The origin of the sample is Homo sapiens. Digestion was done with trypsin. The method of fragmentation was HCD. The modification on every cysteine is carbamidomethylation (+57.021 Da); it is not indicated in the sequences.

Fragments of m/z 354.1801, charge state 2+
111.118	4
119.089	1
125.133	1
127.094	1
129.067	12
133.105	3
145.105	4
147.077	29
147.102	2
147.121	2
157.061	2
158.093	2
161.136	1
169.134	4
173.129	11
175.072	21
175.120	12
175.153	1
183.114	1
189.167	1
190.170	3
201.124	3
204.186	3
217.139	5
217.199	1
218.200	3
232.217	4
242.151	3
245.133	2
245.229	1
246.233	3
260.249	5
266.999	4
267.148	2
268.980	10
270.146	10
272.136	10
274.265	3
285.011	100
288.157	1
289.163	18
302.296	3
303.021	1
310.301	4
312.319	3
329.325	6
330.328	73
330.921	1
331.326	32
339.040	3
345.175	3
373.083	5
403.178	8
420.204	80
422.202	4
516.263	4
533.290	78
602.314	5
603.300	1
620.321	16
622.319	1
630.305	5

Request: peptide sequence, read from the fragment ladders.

Precursor neutral mass is 706.346 Da (m/z 354.1801, charge state 2+).

From a start of water plus a proton (19.018), the y ions read from the C-terminal end:
y1 175.120: +156.102 = R
y2 289.163: +114.043 = N
y3 420.204: +131.041 = M
y4 533.290: +113.086 = L/I
y5 620.321: +87.031 = S
Last y ion to whole peptide (MH+): 87.03 = S

Starting from a proton (1.007), the b series reads from the N-terminus:
b2 175.072: +174.065 = tentatively S + S
b3 288.157: +113.085 = L/I
Going from the last b ion to the whole peptide (MH+ minus water): 401.19 = unidentified residues

Peptide matched to the spectrum: SSLMNR, computed mass 706.343 Da. Caveat: nothing in these steps tells L from I.

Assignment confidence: 0.98
Marked peaks: y1 = 175.120, y2 = 289.163, y3 = 420.204, y4 = 533.290, y4^2 = 267.148, y5 = 620.321, b2 = 175.072, b3 = 288.157, y1-17 = 158.093, y2-17 = 272.136, y3-17 = 403.178, y4-17 = 516.263, y5-18 = 602.314, y5-17 = 603.300, b2-18 = 157.061, b3-18 = 270.146, a2 = 147.077, precursor-18^2 = 345.175, int. SL-28 = 173.129, int. SL-18 = 183.114, int. SL = 201.124, int. LM-28 = 217.139, int. LM = 245.133